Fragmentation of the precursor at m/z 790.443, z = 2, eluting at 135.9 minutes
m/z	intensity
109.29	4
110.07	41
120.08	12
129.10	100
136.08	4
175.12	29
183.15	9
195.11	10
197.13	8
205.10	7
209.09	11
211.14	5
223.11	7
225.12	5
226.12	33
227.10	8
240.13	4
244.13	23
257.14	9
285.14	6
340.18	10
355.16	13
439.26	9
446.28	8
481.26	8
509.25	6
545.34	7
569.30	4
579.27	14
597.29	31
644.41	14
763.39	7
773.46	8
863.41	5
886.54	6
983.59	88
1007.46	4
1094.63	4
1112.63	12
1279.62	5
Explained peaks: 983.59 y9, 597.29 b5, 175.12 y1, 644.41 y6, 579.27 b5-H2O, 1112.63 y10, 439.26 PLEV internal, 773.46 y7, 446.28 y4, 197.13 a2, 545.34 y5, 886.54 y8, 225.12 b2, 1094.63 y10-H2O, 569.30 a5
Possible identities:
  [Gln->pyro-Glu]-QLDKEPLEVVTAVR (0.99)
Intensity explained: 42%
Order not fixed by the main ion series: Q1-L2, D3-K4, T11-V13

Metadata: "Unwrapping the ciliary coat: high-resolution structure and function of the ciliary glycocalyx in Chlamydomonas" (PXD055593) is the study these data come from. The analysed material came from Chlamydomonas reinhardtii. Protease for the digest: trypsin. Fragmentation was carried out by HCD, with Q Exactive HF as the instrument.